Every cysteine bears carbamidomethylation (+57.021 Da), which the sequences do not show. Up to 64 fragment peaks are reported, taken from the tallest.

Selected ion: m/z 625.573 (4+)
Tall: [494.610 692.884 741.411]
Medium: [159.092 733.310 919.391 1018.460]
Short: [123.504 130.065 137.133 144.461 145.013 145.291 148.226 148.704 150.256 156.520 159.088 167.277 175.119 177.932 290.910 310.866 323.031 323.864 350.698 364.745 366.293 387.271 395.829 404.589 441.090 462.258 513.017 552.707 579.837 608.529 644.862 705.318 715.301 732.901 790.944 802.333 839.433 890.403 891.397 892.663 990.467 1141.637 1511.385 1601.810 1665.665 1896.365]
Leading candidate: DTRGDTSWVPPEMIERIEVLR - strong
Mods: none
Elemental formula: C108H175N31O35S
Calculated mass: 2498.2588 Da
Share of listed intensity explained: 80%
Bonds covered: 7 of 20
Species: Escherichia coli
Ion assignments:
741.411	y12++
494.610	y12+++
692.884	y11++
919.391	b8+
159.092	imm. W
733.310	b7+
1018.460	b9+
790.944	y13++
990.467	a9+
891.397	a8+
732.901	y12-NH3++
579.837	y9++
715.301	b7-H2O+
462.258	y11+++
175.119	y1+
387.271	y3+
1141.637	y9-NH3+
705.318	a7+

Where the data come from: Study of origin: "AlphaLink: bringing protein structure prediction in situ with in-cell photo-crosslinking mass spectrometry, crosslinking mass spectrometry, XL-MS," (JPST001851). The sample was prepared from Escherichia coli. The sample was digested using trypsin. For these measurements the instrument was Orbitrap Fusion Lumos.